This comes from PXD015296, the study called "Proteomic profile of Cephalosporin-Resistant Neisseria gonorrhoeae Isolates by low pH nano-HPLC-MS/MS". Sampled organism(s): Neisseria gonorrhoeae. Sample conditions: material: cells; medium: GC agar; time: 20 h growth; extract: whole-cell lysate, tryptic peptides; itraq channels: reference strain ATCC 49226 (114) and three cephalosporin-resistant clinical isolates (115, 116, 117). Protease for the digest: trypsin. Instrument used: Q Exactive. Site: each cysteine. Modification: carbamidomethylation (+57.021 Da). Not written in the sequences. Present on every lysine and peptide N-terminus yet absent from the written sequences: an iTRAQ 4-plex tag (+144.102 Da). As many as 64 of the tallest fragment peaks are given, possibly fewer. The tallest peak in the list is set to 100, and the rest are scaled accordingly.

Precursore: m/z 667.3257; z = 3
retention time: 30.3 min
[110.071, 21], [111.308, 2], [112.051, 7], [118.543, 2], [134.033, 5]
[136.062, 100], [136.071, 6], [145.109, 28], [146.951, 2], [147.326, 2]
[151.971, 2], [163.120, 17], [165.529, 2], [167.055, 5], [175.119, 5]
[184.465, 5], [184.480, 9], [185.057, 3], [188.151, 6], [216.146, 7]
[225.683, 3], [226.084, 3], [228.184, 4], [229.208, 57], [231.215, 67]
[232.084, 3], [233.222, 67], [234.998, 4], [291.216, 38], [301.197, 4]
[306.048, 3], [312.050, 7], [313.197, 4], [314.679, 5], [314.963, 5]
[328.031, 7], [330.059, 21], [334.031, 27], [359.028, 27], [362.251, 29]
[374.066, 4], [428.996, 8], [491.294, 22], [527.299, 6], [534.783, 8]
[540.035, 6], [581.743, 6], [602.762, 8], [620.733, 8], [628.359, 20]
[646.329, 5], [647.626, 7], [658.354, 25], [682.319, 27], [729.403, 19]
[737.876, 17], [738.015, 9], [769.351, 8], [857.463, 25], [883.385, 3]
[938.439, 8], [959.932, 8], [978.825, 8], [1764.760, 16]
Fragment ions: imm. H = 110.071, tag ion = 145.109, a1 = 188.151, b1 = 216.146, y1 = 291.216, y4(2+) = 314.679, y2 = 362.251, y3 = 491.294, y4 = 628.359, b5 = 682.319, y5 = 729.403, b6 = 769.351, y7 = 857.463, b7 = 883.385
Proposed sequence: AYSTDSNM(ox)LGATHEAK 99%
Modifications: oxidation on M8 | Protein's organism: Neisseria gonorrhoeae